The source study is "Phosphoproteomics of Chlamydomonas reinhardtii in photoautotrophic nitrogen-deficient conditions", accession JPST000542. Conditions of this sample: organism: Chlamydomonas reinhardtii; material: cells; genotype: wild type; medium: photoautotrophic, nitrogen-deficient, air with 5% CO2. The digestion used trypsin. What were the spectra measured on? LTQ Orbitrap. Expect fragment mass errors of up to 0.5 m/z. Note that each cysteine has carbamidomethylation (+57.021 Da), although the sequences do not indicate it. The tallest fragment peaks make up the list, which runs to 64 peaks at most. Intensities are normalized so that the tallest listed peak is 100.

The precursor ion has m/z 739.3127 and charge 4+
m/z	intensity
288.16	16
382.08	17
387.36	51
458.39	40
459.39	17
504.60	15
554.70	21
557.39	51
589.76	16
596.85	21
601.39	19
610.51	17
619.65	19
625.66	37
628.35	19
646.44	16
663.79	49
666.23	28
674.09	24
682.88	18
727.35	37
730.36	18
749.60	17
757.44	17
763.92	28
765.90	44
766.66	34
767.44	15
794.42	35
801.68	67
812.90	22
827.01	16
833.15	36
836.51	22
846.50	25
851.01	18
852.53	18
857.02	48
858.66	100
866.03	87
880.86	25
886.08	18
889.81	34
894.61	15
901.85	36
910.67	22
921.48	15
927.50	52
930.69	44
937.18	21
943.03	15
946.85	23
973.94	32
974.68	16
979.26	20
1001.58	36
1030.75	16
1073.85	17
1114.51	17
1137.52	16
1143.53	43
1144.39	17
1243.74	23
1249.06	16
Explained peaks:
| m/z | ion |
|---|---|
| 288.16 | y2 |
| 382.08 | b3 |
| 387.36 | y3 |
| 458.39 | y4 |
| 557.39 | y5 |
| 601.39 | y11^2 |
| 663.79 | b13-H3PO4^2 |
| 730.36 | y13^2 |
| 763.92 | b15-H3PO4^2 |
| 765.90 | y14^2 |
| 801.68 | y15^2 |
| 812.90 | b15^2 |
| 866.03 | y16^2 |
| 930.69 | y17^2 |
| 937.18 | b8 |
| 973.94 | y18^2 |
| 1001.58 | y9 |
| 1249.06 | b23^2 |
Potential peptides:
1) T[Phospho]AEPEEAEASEEAAEEEADAEEVAVLR (medium, 80%)
2) TAEPEEAEAS[Phospho]EEAAEEEADAEEVAVLR (very low, 20%)
Neutral mass: 2953.222 Da